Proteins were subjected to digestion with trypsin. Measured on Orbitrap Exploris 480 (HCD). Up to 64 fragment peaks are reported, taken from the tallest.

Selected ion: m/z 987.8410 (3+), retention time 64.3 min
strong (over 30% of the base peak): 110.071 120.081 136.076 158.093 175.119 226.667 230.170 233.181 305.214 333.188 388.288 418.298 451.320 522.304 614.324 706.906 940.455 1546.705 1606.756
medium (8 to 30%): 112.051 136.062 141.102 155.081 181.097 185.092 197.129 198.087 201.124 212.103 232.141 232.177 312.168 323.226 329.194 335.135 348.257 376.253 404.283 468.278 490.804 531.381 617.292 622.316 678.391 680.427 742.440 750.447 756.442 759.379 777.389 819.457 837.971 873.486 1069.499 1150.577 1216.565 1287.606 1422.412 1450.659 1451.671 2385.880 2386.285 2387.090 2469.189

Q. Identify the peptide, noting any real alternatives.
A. [TMTpro]-QK[TMTpro]DFLDGVYAFEYYPSTPGR
Probability: 99%

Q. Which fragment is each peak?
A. 175.119 (y1); 232.141 (y2); 329.194 (y3); 614.324 (y6); 777.389 (y7); 940.455 (y8); 1069.499 (y9); 1216.565 (y10); 1287.606 (y11); 1450.659 (y12); 1606.756 (y14); 490.804 (b3++); 678.391 (b6++); 706.906 (b7++); 756.442 (b8++); 837.971 (b9++); 873.486 (b10++); 158.093 (y1-NH3); 312.168 (y3-NH3); 759.379 (y7-H2O); 120.081 (Imm-F); 136.076 (Imm-Y); 305.214 (whole tag); 1451.671 (y12 M+1)

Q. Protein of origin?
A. Filamin-B (FLNB, O75369), residues 503 to 522.

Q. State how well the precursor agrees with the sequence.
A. The m/z calculates to 987.8475, so the error is -6.5 ppm.

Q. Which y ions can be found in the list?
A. y1, y2, y3, y6, y7, y8, y9, y10, y11, y12 and y14.

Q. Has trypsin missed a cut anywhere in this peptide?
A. missed=1; after K2.